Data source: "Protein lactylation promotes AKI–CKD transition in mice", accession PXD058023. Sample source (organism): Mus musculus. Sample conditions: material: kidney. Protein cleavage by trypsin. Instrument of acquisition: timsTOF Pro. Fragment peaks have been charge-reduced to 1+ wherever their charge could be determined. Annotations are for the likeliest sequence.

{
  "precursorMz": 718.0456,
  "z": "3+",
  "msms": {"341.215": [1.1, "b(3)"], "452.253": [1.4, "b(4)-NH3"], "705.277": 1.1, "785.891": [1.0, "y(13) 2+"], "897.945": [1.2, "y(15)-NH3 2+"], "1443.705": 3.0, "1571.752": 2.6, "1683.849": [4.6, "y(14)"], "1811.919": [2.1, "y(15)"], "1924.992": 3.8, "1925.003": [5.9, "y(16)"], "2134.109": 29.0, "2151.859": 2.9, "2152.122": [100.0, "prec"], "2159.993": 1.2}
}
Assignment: QVLQLQASHK(hib)ESEEALQK
How sure: 35%
Precursor neutral mass: 2151.115 Da